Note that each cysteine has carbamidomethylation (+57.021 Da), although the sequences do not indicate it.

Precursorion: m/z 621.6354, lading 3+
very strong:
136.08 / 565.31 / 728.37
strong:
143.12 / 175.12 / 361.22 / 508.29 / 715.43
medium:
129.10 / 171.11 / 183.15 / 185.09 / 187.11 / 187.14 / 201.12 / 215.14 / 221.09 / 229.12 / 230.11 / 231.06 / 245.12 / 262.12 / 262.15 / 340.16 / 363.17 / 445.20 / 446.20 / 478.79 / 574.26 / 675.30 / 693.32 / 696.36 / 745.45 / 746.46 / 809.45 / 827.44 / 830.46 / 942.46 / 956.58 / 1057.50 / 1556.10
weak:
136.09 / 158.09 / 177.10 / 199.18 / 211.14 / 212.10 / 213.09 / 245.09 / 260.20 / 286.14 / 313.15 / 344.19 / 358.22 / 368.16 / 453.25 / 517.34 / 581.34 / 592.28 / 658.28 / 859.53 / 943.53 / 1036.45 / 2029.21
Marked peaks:
* 565.31 = y5
* 728.37 = y6
* 136.08 = imm Y
* 508.29 = y4
* 361.22 = y3
* 175.12 = y1
* 262.12 = b2
* 1057.50 = y9
* 201.12 = LD-CO internal
* 827.44 = y7
* 262.15 = y2
* 187.14 = TL-CO internal
* 245.12 = y2-NH3
* 446.20 = b4-H2O
* 675.30 = b6-H2O
* 230.11 = TQ internal
* 363.17 = b3
* 187.11 = VS internal
* 942.46 = y8
* 229.12 = LD internal
* 574.26 = b5-H2O
* 693.32 = b6
* 215.14 = TL internal
* 231.06 = DD internal
* 221.09 = YG internal
* 158.09 = y1-NH3
* 344.19 = y3-NH3
* 245.09 = b2-NH3
* 368.16 = YGF internal
* 1036.45 = b9
* 592.28 = b5
* 212.10 = TQ-H2O internal
Best candidate: FNTTQTLDDVYGFVSR 0.99
Modified residues: none | Calculated monoisotopic mass: 1861.8846 Da | Explained intensity: 72% | Cleavages seen: 13 of 15 | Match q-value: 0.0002 | Taxon: Verticillium dahliae

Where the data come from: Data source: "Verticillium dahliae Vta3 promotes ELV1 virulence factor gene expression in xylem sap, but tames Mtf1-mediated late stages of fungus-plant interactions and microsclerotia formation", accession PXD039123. The sample was prepared from Verticillium dahliae JR2. The study examines how the transcription factor Vta3 of the tomato wilt fungus Verticillium dahliae controls virulence genes and the regulator Mtf1. For proteomics, GFP-Trap pull-downs from the wild type, a free-GFP strain and a Vta3-GFP strain tested whether Mtf1 co-purifies with Vta3. Recorded for this sample: strain: JR2; material: mycelium; medium: potato dextrose medium; time: 5 days growth; extract: GFP-Trap pull-down eluate. The digestion used trypsin. The spectra were recorded on Q Exactive HF. The peak lists were processed by MaxQuant, which moves fragments of known charge to their 1+ m/z.